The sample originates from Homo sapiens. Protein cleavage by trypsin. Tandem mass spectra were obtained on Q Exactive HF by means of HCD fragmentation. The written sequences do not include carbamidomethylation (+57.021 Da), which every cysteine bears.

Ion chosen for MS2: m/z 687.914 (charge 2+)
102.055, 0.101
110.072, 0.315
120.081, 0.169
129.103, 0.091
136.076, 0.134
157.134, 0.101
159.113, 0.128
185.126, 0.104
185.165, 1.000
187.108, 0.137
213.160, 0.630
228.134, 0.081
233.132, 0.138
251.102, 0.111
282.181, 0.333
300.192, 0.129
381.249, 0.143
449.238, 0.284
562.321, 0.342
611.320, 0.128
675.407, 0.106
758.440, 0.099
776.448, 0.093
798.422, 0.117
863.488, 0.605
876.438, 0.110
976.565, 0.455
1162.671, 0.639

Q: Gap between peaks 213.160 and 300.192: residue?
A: Taking the difference yields 87.032, in agreement with serine (S), residue mass 87.032.

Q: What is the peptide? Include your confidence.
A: LVSVLSTIINSTK - 0.99

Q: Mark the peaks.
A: 129.103: y1-H2O | 159.113: internal VS-CO | 185.165: a2 | 187.108: internal VS | 213.160: b2 | 228.134: internal IN | 282.181: b3-H2O | 300.192: b3 | 381.249: b4-H2O | 449.238: y4 | 562.321: y5 | 675.407: y6 | 758.440: y7-H2O | 776.448: y7 | 863.488: y8 | 976.565: y9 | 1162.671: y11

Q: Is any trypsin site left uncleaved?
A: Zero missed sites.

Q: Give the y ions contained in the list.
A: y4, y5, y6, y7, y8, y9 and y11.

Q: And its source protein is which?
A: Dynein axonemal heavy chain 5 (DNAH5, Q8TE73), residues 1119 to 1131.

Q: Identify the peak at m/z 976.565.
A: m/z 976.565 represents y9, namely the last 9 residues (LSTIINSTK), charge 1+.